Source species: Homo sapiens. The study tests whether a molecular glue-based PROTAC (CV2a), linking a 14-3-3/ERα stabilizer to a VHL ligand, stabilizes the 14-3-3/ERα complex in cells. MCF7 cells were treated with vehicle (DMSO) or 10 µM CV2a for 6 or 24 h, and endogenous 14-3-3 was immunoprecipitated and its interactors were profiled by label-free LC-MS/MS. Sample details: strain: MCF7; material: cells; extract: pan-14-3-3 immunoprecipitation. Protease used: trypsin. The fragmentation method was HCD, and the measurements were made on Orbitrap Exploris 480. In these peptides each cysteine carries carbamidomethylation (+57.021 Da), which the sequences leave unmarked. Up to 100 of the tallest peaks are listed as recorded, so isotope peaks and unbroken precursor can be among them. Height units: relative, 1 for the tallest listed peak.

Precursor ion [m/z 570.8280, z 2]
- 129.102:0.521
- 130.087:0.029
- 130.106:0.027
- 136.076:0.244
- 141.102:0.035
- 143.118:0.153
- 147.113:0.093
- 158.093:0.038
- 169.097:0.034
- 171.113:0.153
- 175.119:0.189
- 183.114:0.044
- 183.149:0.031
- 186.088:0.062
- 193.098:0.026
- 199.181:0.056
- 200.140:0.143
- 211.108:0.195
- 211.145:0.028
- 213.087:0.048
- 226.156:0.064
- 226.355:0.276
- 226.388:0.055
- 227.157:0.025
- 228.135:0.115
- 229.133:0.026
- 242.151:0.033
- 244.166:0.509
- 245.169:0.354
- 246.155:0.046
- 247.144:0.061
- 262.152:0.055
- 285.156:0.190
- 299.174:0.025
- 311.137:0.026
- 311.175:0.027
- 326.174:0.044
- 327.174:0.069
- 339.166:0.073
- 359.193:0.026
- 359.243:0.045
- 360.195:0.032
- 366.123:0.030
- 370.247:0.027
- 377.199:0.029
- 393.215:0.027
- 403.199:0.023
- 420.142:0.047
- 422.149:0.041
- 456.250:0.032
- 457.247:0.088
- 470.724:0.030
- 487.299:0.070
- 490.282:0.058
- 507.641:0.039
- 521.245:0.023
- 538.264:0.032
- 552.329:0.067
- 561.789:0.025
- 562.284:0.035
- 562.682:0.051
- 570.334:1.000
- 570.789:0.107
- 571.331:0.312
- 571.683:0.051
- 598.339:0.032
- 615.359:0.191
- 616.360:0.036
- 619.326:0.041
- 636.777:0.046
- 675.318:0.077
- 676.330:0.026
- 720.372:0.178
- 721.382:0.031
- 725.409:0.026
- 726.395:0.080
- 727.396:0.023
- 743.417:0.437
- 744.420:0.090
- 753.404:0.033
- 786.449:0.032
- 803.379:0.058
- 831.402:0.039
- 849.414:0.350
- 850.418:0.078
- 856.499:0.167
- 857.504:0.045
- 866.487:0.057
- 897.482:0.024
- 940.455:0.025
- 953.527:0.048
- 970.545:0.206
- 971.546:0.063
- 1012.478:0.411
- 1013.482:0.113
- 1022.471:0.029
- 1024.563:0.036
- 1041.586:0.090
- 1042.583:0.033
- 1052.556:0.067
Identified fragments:
- 175.12: y1
- 246.16: y2
- 359.24: y3
- 487.30: y4
- 615.36: y5
- 743.42: y6
- 856.50: y7
- 970.55: y8
- 1041.59: y9
- 171.11: b2
- 285.16: b3
- 158.09: y1-NH3
- 229.13: y2-NH3
- 726.40: y6-NH3
- 953.53: y8-NH3
- 1024.56: y9-NH3
- 143.12: a2
- 299.17: internal ANI
- 616.36: y5 isotope
- 727.40: y6-NH3 isotope
- 744.42: y6 isotope
- 857.50: y7 isotope
- 971.55: y8 isotope
- 1042.58: y9 isotope
Possible peptides:
1) VANIQQQLAR (firm)
Modified residues: none; Molecular formula: C48H85N17O15; Monoisotopic mass: 1139.6411 Da; Precursor mass error: +0.3 ppm; Cleavages seen: 9 of 9; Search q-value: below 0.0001; Measured neutral mass: 1139.641 Da; Stretches of unproven order: none